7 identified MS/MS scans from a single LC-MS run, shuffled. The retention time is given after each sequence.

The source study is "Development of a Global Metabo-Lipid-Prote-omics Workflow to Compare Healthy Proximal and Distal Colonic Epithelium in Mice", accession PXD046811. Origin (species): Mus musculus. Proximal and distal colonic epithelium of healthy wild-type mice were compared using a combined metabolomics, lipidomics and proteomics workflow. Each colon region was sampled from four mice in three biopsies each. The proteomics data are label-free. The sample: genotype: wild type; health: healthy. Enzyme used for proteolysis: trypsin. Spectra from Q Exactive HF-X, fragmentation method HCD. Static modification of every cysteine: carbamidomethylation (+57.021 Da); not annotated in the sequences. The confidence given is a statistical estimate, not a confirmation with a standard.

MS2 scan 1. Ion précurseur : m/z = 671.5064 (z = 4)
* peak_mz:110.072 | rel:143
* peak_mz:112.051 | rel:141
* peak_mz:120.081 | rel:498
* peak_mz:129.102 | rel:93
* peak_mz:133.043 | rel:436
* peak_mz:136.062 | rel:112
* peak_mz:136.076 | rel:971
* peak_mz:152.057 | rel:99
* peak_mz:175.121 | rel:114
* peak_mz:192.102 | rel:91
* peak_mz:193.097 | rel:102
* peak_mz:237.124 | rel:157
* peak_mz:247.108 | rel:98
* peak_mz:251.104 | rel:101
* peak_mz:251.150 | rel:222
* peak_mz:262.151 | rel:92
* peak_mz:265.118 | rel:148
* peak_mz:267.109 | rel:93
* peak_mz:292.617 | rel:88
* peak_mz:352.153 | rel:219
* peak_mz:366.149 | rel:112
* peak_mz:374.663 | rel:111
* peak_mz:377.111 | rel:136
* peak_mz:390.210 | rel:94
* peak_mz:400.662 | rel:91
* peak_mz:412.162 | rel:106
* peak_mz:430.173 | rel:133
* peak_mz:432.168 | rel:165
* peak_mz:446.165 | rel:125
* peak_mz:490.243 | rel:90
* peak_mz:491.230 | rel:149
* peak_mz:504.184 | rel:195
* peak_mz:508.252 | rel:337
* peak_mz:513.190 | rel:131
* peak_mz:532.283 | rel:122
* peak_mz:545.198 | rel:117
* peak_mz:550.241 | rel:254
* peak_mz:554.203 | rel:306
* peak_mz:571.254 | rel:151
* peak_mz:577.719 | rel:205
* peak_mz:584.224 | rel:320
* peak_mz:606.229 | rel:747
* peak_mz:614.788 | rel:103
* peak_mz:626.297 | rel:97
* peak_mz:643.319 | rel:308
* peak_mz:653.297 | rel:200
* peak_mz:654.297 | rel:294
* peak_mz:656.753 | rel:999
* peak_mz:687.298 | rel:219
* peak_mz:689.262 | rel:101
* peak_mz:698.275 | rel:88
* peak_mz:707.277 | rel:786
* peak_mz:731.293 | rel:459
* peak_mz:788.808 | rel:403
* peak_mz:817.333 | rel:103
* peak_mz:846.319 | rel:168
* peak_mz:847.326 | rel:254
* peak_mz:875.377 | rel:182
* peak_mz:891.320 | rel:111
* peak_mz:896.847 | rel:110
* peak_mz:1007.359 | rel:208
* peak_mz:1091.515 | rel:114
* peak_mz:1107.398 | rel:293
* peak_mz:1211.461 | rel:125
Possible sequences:
* CSQHAFCTDYTTGFCCHCQSR [confident, 99%]
Fragment assignments: 110.07 (imm H); 120.08 (imm F); 133.04 (a1); 136.08 (imm Y); 175.12 (y1); 237.12 (int. YT-28); 247.11 (int. YT-18); 262.15 (y2); 265.12 (int. YT); 267.11 (y4-17(2+)); 292.62 (b5(2+)); 366.15 (b6(2+)); 377.11 (int. CTD); 390.21 (y3); 446.17 (b7(2+)); 504.18 (y7(2+)); 513.19 (b4); 545.20 (b9-18(2+)); 550.24 (y4); 554.20 (b9(2+)); 577.72 (y8(2+)); 584.22 (b5); 606.23 (y9(2+)); 656.75 (y10(2+)); 687.30 (y5); 698.28 (y11-18(2+)); 707.28 (y11(2+)); 731.29 (b6); 788.81 (y12(2+)); 846.32 (y13(2+)); 847.33 (y6); 891.32 (b7); 896.85 (y14(2+)); 1007.36 (y7); 1107.40 (b9); 1211.46 (y9)
RT (min): 54.6

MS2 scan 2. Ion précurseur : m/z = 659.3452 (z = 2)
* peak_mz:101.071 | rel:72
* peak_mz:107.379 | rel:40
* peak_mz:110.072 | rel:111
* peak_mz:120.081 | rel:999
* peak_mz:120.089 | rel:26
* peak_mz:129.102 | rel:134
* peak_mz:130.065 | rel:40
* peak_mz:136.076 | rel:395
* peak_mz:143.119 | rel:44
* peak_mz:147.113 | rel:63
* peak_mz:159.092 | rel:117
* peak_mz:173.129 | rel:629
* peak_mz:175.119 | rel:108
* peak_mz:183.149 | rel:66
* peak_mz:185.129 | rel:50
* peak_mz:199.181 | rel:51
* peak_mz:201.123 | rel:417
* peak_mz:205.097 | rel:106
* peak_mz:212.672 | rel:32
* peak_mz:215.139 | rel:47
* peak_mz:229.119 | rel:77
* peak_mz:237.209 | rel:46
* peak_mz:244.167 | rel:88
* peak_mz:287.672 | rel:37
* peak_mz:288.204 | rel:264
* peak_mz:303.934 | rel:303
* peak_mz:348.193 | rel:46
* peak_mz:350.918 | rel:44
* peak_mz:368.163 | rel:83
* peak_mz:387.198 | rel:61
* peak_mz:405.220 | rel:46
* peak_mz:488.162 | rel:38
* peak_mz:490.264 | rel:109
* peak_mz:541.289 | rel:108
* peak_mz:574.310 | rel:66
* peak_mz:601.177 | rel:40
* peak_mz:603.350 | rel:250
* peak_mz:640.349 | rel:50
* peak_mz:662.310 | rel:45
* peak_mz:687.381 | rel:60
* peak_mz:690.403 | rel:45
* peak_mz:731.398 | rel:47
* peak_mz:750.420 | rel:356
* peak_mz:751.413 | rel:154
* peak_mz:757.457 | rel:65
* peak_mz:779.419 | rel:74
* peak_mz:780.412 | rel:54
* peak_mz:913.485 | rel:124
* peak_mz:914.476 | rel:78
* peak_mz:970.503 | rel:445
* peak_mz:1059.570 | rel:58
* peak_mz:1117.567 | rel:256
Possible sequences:
* SLFGYFLSDLR [confident, 99%]
Fragment assignments: 120.08 (imm F); 136.08 (imm Y); 173.13 (a2); 175.12 (y1); 201.12 (b2); 205.10 (int. FG); 229.12 (int. DL); 288.20 (y2); 348.19 (b3); 368.16 (int. FGY); 387.20 (b4-18); 405.22 (b4); 490.26 (y4); 603.35 (y5); 750.42 (y6); 913.49 (y7); 970.50 (y8); 1117.57 (y9)
RT (min): 117.6

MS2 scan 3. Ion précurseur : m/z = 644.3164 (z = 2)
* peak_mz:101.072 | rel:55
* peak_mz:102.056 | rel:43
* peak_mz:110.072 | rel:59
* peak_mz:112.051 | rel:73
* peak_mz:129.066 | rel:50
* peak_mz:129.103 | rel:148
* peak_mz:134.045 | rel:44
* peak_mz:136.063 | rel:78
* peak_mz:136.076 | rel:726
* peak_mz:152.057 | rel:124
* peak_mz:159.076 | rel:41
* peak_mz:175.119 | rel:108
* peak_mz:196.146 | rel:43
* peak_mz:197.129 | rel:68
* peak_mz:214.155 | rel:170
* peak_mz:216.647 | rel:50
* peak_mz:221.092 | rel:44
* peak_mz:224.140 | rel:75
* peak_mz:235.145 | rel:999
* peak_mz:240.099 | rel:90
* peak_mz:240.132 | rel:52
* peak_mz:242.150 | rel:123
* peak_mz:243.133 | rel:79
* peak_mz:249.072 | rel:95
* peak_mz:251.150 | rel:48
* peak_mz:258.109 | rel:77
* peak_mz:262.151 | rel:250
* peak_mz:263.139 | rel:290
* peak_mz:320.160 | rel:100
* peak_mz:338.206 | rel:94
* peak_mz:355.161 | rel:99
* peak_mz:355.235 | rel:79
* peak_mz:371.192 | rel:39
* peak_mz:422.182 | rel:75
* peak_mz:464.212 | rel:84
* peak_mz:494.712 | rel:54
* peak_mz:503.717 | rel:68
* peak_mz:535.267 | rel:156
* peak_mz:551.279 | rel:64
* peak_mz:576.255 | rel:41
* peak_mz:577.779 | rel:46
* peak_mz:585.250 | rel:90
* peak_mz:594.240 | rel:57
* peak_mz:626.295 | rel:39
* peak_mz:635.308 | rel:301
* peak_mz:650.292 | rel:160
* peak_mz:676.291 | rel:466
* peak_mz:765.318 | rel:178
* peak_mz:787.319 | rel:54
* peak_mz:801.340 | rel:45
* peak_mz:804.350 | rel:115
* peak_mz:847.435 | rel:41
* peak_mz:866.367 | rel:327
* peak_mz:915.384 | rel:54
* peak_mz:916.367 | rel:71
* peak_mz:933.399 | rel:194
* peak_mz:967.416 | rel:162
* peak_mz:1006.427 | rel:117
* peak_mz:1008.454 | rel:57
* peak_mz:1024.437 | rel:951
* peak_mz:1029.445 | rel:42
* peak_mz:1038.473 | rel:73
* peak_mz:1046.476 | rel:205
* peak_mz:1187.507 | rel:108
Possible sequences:
* QLLEQPDSDSR [confident, 99%]
Fragment assignments: 101.07 (a1); 102.06 (imm E); 175.12 (y1); 214.16 (a2); 224.14 (b2-18); 242.15 (b2); 262.15 (y2); 338.21 (b3-17); 355.16 (int. EQP); 355.24 (b3); 371.19 (int. LEQ); 464.21 (y4); 635.31 (precursor-18(2+)); 676.29 (y6); 787.32 (y7-17); 804.35 (y7); 915.38 (y8-18); 916.37 (y8-17); 933.40 (y8); 1029.45 (y9-17); 1046.48 (y9)
Likely also present: VYGTTDDLCSR, charge 2, m/z 643.79; its peaks: 263.14 (b2); 320.16 (b3); 422.18 (y3); 535.27 (y4); 650.29 (y5); 765.32 (y6); 866.37 (y7); 967.42 (y8); 1024.44 (y9); 1187.51 (y10)
RT (min): 44.7

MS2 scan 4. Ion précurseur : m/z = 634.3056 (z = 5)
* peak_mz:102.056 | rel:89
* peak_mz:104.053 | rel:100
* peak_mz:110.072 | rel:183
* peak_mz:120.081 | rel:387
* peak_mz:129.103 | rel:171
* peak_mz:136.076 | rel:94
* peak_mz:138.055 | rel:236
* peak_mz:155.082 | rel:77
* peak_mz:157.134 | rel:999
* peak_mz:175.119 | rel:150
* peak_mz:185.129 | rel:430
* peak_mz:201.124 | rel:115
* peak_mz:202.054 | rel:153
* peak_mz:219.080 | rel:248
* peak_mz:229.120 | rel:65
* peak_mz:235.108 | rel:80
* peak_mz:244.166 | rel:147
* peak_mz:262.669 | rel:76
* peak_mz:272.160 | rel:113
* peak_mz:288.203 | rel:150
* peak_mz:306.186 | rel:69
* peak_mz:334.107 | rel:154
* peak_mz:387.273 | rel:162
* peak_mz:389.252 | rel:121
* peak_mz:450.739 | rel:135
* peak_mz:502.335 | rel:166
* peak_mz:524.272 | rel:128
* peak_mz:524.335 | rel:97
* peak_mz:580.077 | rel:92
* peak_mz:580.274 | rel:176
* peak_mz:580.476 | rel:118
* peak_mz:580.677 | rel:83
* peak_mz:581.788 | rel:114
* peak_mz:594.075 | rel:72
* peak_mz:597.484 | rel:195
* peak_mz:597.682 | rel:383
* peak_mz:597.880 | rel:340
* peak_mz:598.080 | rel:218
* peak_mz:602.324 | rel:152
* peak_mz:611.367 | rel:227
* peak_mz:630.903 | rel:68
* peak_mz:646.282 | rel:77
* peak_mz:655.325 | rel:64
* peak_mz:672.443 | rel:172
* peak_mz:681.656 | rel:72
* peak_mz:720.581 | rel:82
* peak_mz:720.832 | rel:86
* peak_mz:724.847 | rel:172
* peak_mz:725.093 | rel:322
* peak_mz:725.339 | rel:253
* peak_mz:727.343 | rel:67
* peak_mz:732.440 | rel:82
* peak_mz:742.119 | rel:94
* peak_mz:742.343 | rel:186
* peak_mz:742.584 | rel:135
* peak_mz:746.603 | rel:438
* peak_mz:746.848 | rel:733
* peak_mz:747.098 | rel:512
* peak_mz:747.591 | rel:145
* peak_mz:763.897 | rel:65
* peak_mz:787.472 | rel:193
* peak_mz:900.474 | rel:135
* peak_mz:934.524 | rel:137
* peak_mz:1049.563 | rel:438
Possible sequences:
* AISPDKDNFHFEVKDDFDFGTMSHVIR [confident, 99%]
Fragment assignments: 102.06 (imm E); 104.05 (imm M); 110.07 (imm H); 120.08 (imm F); 157.13 (a2); 175.12 (y1); 185.13 (b2); 244.17 (a3); 262.67 (y4(2+)); 272.16 (b3); 288.20 (y2); 306.19 (y5(2+)); 387.27 (y3); 450.74 (y8(2+)); 524.27 (y9(2+)); 524.34 (y4); 580.08 (y24(5+)); 580.27 (y24(5+) isotope); 580.48 (y24(5+) 2nd isotope); 580.68 (y24(5+) 3rd isotope); 581.79 (y10(2+)); 597.48 (y25(5+)); 597.68 (y25(5+) isotope); 597.88 (y25(5+) 2nd isotope); 598.08 (y25(5+) 3rd isotope); 611.37 (y5); 630.90 (precursor-17(5+)); 655.33 (y11(2+)); 681.66 (y17(3+)); 727.34 (y18(3+)); 742.34 (b13-17(2+)); 900.47 (y8)
RT (min): 90.5

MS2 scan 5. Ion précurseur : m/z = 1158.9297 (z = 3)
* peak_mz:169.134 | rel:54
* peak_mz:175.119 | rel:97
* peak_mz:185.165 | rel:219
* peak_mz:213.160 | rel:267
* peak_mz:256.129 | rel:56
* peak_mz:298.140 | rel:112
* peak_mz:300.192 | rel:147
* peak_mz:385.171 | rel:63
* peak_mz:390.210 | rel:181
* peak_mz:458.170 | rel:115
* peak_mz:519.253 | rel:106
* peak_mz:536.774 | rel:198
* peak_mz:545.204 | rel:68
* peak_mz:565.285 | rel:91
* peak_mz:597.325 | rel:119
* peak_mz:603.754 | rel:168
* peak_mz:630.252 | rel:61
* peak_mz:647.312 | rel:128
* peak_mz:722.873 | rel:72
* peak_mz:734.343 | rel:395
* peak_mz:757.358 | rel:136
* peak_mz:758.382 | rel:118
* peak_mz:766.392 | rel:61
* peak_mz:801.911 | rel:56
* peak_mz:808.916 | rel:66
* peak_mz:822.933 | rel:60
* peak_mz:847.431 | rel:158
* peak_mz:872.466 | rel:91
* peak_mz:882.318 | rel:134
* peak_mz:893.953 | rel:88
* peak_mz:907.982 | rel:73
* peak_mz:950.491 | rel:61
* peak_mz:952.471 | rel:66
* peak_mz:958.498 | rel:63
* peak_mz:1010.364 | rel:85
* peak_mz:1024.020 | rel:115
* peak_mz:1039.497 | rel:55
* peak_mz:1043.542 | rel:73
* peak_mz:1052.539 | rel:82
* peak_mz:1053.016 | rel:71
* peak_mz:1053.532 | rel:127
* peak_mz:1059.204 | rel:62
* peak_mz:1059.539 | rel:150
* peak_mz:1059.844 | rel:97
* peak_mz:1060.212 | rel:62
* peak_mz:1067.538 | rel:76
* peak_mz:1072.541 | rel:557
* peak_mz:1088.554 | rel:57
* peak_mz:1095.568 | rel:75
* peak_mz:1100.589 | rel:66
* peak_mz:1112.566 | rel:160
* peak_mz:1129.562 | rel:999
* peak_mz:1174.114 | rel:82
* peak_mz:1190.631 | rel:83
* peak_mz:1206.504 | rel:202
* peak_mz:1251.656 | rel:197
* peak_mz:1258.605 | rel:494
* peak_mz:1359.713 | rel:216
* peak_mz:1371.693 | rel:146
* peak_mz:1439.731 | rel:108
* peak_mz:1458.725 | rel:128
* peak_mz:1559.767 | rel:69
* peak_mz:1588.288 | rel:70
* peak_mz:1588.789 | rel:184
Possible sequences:
* VLSPAECPQLRPPGAAVATTSLEGPQLSQESQR [confident, 99%]
Fragment assignments: 175.12 (y1); 185.17 (a2); 213.16 (b2); 256.13 (int. SPA); 298.14 (int. PAE); 300.19 (b3); 385.17 (int. SPAE); 390.21 (y3); 458.17 (int. PAEC); 519.25 (y4); 536.77 (y9(2+)); 565.29 (y10(2+)); 597.33 (b6); 647.31 (y5); 734.34 (y6); 757.36 (b7); 822.93 (b16(2+)); 847.43 (y7); 872.47 (b17(2+)); 907.98 (b18(2+)); 1043.54 (b21-18(2+)); 1052.54 (b21(2+)); 1059.20 (y30(3+)); 1059.54 (y30(3+) isotope); 1072.54 (y9); 1112.57 (y22(2+)); 1129.56 (y10); 1251.66 (b11); 1258.61 (y11); 1359.71 (y26(2+)); 1371.69 (y12); 1439.73 (y27(2+)); 1458.73 (y13); 1559.77 (y14); 1588.29 (y30(2+)); 1588.79 (y30(2+) isotope)
RT (min): 82.1

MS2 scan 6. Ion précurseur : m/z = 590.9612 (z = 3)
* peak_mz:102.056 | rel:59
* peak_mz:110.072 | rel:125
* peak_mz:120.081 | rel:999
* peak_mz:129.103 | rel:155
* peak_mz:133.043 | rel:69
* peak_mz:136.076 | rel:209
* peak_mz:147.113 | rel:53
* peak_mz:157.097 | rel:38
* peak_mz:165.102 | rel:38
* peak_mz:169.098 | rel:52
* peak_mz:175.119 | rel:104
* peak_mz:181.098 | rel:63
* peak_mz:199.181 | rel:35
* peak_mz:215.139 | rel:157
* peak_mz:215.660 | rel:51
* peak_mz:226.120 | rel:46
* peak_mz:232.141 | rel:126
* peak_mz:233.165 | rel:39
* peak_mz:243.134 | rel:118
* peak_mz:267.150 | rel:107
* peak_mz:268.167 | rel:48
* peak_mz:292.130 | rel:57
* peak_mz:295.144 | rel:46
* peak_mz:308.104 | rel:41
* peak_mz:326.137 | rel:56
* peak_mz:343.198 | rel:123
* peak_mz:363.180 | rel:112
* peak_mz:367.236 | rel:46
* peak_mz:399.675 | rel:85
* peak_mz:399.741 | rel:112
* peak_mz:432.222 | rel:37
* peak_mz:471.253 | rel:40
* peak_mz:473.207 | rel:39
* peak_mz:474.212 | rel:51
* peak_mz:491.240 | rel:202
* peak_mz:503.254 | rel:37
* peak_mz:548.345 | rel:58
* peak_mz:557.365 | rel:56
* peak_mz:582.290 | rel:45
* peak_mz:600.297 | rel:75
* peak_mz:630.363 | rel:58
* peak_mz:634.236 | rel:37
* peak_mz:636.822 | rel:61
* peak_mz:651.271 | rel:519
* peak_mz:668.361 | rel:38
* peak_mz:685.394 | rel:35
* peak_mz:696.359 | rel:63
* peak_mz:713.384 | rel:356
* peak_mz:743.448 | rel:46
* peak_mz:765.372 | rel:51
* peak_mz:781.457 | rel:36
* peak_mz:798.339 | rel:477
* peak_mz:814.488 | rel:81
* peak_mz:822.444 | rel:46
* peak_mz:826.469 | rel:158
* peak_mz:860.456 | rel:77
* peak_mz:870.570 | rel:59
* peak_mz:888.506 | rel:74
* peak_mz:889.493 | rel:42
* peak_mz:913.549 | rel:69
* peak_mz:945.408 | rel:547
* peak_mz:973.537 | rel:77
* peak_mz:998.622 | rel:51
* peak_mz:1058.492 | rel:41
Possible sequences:
* LEDKNLIFFCQMGR [confident, 99%]
Fragment assignments: 102.06 (imm E); 120.08 (imm F); 133.04 (imm C(cam)); 175.12 (y1); 215.14 (a2); 232.14 (y2); 243.13 (b2); 267.15 (int. FF-28); 295.14 (int. FF); 308.10 (int. FC); 326.14 (y5(2+)); 363.18 (y3); 399.68 (y6(2+)); 473.21 (y7(2+)); 474.21 (y4-17); 491.24 (y4); 582.29 (b5-18); 600.30 (b5); 651.27 (y5); 685.39 (a6); 696.36 (b6-17); 713.38 (b6); 798.34 (y6); 826.47 (b7); 945.41 (y7); 973.54 (b8); 1058.49 (y8)
RT (min): 88.0

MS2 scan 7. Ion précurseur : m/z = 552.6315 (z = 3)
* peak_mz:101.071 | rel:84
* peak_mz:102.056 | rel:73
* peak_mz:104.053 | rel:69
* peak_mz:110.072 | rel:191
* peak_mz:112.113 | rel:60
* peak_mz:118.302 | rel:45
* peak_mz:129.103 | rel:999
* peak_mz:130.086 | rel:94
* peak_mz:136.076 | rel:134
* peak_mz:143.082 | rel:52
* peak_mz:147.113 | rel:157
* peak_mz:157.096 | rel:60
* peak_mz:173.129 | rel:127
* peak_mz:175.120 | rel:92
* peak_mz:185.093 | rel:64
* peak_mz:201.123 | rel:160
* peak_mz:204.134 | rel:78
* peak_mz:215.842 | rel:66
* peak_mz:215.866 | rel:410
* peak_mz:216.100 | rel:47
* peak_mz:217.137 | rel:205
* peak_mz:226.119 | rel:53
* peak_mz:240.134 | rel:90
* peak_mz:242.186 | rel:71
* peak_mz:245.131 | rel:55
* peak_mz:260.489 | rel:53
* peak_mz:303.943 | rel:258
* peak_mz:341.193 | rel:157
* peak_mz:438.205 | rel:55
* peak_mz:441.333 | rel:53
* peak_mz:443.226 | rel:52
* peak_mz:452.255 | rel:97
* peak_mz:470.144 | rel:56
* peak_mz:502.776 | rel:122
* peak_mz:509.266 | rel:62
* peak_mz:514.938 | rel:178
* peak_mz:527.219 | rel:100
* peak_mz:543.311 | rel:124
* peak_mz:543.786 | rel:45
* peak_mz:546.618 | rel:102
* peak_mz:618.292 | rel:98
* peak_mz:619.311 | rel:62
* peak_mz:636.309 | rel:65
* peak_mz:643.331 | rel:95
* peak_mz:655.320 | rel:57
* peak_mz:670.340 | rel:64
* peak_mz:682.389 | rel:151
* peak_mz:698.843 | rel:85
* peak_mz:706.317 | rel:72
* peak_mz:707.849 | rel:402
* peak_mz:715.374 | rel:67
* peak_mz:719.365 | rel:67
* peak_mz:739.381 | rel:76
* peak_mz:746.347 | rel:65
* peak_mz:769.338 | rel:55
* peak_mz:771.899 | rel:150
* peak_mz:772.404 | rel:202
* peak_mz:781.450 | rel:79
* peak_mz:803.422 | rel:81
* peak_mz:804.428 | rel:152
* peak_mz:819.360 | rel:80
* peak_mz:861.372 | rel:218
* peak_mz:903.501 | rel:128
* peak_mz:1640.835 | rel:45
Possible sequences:
* IKECSEKVELVHGK [confident, 99%]
Fragment assignments: 102.06 (imm E); 110.07 (imm H); 129.10 (y1-18); 130.09 (y1-17); 147.11 (y1); 204.13 (y2); 242.19 (b2); 341.19 (y3); 514.94 (y13(3+)); 618.29 (b5); 643.33 (y11(2+)); 682.39 (y6); 698.84 (y12-18(2+)); 707.85 (y12(2+)); 771.90 (y13(2+)); 772.40 (y13(2+) isotope); 781.45 (y7)
RT (min): 33.4